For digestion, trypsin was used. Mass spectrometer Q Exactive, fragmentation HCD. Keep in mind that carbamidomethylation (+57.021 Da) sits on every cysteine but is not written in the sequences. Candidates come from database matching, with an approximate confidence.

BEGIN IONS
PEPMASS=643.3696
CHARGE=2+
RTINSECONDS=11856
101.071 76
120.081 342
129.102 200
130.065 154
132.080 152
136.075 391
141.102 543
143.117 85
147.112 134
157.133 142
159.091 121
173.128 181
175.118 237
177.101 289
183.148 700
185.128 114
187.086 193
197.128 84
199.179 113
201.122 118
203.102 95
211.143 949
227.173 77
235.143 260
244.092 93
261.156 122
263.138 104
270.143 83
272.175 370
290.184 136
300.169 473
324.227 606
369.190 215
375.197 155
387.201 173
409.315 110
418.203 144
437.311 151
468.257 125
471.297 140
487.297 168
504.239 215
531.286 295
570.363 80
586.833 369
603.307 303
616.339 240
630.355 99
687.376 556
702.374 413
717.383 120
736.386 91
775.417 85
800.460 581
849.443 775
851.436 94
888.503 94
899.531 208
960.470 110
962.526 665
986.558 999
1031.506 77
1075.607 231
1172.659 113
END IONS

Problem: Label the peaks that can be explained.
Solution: imm Q 101.071, imm W 159.091, y1 175.118, a2 272.175, b2 300.169, b3-H2O 369.190, b3 387.201, b4-H2O 468.257, y4 487.297, y5 616.339, y6 687.376, y7 800.460, y8 899.531, y9 986.558

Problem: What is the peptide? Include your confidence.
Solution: LWSVLAEAQLR
P(correct): 90%
Also possible: n/a
Probable second peptide in the scan: LPILFVVENNK/2 at m/z 643.38, with y1 147.112, b2 211.143, y2 261.156, b3 324.227, y3 375.197, b4 437.311, y4 504.239, y5 603.307, y6 702.374, y7 849.443, y8 962.526, y9 1075.607, y10 1172.659